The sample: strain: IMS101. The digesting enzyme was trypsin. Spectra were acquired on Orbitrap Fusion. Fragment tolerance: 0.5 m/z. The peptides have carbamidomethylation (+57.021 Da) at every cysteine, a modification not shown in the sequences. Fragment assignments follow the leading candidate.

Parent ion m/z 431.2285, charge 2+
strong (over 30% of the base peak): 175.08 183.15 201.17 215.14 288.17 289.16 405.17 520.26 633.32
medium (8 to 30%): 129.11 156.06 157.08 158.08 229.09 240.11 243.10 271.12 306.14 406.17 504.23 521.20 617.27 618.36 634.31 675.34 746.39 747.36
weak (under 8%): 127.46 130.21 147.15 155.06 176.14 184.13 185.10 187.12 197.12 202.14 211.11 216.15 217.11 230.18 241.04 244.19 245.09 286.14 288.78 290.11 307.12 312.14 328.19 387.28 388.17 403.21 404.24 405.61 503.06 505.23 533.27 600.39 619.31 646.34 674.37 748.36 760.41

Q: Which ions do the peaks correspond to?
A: 175.08 y(1), 306.14 y(2), 405.17 y(3), 520.26 y(4), 633.32 y(5), 229.09 b(2), 157.08 y(1)-H2O, 158.08 y(1)-NH3, 288.17 y(2)-H2O, 387.28 y(3)-H2O, 388.17 y(3)-NH3, 211.11 b(2)-H2O, 201.17 a(2), 521.20 y(4) M+1, 634.31 y(5) M+1

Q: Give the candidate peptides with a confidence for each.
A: EVLDVMR
Conf.: confident, 99%

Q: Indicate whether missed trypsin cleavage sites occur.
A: None present.

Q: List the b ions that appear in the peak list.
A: b2.

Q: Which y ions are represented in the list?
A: y1, y2, y3, y4 and y5.